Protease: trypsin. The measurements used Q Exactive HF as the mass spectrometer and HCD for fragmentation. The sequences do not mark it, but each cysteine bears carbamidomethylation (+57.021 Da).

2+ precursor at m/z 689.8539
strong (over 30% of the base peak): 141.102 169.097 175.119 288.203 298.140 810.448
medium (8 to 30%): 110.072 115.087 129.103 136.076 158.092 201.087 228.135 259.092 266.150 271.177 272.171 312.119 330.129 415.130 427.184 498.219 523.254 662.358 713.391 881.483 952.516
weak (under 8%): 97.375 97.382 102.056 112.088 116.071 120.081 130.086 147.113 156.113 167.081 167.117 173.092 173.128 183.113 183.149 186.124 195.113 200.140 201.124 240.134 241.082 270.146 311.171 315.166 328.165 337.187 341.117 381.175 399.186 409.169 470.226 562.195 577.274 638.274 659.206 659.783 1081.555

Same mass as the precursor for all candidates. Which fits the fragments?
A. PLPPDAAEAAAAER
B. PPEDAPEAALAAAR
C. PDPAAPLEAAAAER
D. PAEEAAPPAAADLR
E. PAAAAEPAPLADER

D fits best. Count the b and y ions that match: 2 for A, 2 for B, 3 for C, 11 for D and 4 for E.

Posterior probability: 99%
What each peak is: Imm-E 102.056, Imm-R-NH3 112.088, a2 141.102, y1-NH3 158.092, int PP-CO 167.117, b2 169.097, int AE-CO 173.092, y1 175.119, int PP 195.113, int AE 201.087, int AAP 240.134, int EE-H2O 241.082, int EE 259.092, int APP 266.150, a3 270.146, y2-NH3 271.177, y2 288.203, b3 298.140, int PAAA 311.171, int AEE-H2O 312.119, int AEE 330.129, int AAPP 337.187, a4 399.186, b4-H2O 409.169, b4 427.184, a5 470.226, b5 498.219, int PPAAAD 523.254, y7 713.391, y8 810.448, y9 881.483, y10 952.516, y11 1081.555